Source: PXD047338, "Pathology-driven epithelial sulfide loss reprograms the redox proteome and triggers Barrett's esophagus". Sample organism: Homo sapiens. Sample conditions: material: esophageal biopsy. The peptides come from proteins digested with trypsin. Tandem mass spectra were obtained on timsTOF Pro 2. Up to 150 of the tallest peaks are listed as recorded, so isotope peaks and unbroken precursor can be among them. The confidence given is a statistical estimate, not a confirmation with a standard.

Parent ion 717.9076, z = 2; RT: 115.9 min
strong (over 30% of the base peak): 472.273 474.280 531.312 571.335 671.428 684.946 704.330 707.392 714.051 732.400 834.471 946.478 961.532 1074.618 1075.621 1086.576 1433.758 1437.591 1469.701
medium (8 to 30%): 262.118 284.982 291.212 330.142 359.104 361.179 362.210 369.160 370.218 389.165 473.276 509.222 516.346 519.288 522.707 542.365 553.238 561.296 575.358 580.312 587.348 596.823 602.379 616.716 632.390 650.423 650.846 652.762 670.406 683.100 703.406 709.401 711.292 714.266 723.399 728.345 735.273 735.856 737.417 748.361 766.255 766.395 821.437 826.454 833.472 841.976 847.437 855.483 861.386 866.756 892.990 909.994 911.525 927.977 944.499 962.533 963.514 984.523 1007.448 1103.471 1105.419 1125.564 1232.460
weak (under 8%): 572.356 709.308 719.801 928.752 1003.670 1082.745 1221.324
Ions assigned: {"472.273": "y4", "571.335": "y5 +V", "670.406": "y6 +V", "833.472": "y7 +Y", "961.532": "y8 +Q", "1074.618": "y9 +L", "587.348": "y10^2+ +V", "262.118": "b2 +FN", "361.179": "b3 +V", "474.280": "b4 +L", "963.514": "b8", "944.499": "y8-NH3", "748.361": "b6-NH3", "847.437": "b7-NH3", "709.401": "precursor-NH3^2+", "473.276": "y4 13C", "962.533": "y8 13C", "1075.621": "y9 13C"}
Match: FNVLQYVVPEVK
Posterior probability: 0.99
Modifications: none | Elemental formula: C69H107N15O18 | Monoisotopic mass: 1433.7919 Da | Error: +6.1 ppm | Matched intensity: 27% | Bonds covered: 7 of 11 | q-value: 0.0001 | Organism: Homo sapiens | Observed mass: 1433.801 Da | Stretches of unproven order: F1-N2, P9-K12